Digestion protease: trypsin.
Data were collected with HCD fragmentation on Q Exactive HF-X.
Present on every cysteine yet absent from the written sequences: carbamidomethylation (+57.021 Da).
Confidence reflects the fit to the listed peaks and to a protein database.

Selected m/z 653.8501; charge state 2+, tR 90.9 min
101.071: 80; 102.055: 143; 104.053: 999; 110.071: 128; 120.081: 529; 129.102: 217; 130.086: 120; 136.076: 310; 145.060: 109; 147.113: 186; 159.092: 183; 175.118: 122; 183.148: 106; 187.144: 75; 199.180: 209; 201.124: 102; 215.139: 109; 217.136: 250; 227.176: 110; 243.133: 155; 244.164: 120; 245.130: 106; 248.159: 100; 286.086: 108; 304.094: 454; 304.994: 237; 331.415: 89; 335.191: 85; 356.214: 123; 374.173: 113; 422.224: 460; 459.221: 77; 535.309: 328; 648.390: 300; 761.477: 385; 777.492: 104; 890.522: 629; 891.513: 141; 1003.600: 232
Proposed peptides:
- GDMLELILSSTK: 99%
Elemental formula: C56H99N13O20S
Calculated mass: 1305.6850 Da
Explained intensity: 73%
Backbone bonds with an ion: 9 of 11
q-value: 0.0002
Fragment ions: 104.053 Imm-M, 890.522 y8, 422.224 y4, 304.094 b3, 761.477 y7, 535.309 y5, 648.390 y6, 217.136 int(ML-28), 1003.600 y9, 129.102 y1-18, 199.180 int(LI-28), 147.113 y1, 243.133 int(LE), 102.055 Imm-E, 356.214 int(LEL), 130.086 y1-17, 374.173 int(MLE), 227.176 int(LI), 145.060 a2, 215.139 int(LE-28), 286.086 b3-18, 245.130 int(ML), 201.124 int(LS), 248.159 y2, 335.191 y3